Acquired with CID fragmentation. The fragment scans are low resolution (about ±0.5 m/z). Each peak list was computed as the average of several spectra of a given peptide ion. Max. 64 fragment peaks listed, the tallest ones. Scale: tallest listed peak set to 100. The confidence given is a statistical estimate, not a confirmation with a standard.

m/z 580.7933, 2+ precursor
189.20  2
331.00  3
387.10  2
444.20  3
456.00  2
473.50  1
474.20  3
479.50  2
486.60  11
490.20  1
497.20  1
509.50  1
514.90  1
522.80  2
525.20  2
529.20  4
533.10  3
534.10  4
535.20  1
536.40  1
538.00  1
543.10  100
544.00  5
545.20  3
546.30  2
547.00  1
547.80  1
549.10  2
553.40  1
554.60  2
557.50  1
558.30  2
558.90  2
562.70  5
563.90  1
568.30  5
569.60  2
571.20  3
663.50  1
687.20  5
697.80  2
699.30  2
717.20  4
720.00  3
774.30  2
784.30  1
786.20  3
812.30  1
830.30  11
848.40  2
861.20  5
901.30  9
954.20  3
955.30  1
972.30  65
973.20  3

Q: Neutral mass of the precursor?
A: Subtract 1.00728 from the m/z and multiply the result by 2: 1159.572 Da.

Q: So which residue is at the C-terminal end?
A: Glycine (G).

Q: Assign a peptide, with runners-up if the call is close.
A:
1. ADISSDQIAAIG	99%

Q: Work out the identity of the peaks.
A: [(331.00, "y4+"), (444.20, "y5+"), (687.20, "y7+"), (774.30, "y8+"), (861.20, "y9+"), (474.20, "b5+"), (717.20, "b7+"), (830.30, "b8+"), (901.30, "b9+"), (972.30, "b10+"), (571.20, "b6-H2O+"), (973.20, "b10+ isotope")]

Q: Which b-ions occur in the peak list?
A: b5, b7, b8, b9 and b10.

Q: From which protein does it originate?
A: Glycerol kinase (glpK, P0A6F3), residues 68 to 79.

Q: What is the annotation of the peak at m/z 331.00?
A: The peak at m/z 331.00 is the ion y4+, which here means the last 4 residues (AAIG), charge 1+.

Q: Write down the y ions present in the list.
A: y4, y5, y7, y8 and y9.